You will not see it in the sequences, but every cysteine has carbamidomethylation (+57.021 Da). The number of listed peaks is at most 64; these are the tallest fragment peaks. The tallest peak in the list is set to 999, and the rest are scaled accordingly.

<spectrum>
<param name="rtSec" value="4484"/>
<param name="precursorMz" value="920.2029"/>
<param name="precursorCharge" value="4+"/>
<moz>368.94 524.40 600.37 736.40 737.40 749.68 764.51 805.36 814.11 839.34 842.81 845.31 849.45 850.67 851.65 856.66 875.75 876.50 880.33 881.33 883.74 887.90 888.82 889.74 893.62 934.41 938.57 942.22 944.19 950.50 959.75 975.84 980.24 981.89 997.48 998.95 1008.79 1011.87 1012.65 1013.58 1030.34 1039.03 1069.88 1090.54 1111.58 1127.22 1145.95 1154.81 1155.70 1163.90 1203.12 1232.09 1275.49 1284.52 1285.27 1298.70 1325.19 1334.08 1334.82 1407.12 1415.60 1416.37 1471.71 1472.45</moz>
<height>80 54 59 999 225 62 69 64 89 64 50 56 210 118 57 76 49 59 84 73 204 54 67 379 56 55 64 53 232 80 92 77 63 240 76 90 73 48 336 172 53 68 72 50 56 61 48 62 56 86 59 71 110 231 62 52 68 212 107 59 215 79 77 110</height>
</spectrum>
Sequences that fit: {"SDRIDAM(+15.99)TPTLGSSNNQLSSSFLQVYIPDYSVR": "90%"}
Explained intensity: 46%; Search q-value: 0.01; Observed mass: 3676.782 Da; Residues whose order the peaks leave open: S1-M7, T8-L18, S19-F22, L23-Q24, P28-D29, Y30-R33
Peak labels: 368.94 is y6++ | 524.40 is y4+ | 736.40 is y6+ | 737.40 is y6+ 13C | 805.36 is b7+ | 849.45 is y7+ | 959.75 is b18++ | 1012.65 is y8+ | 1013.58 is y8+ 13C | 1111.58 is y9+ | 1163.90 is b22++ | 1275.49 is b24-H2O++ or b24-NH3++ | 1284.52 is b24++ | 1334.08 is b25++ | 1334.82 is y11-H2O+ | 1415.60 is b26++ | 1471.71 is b27++

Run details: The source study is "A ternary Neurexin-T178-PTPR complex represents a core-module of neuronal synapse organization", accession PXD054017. The study's record names Mus musculus and Rattus norvegicus. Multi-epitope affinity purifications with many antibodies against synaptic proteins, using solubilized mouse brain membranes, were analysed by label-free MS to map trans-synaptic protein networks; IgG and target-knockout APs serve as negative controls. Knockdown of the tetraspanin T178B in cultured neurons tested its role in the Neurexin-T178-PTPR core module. Experimental condition: material: brain membrane fraction; treatment: affinity purification with anti-NRX1-3; method: Orbitrap Elite, CID top10. The peptides come from proteins digested with trypsin. The data were collected using CID fragmentation. Low-resolution MS/MS; allow 0.5 m/z on fragment masses.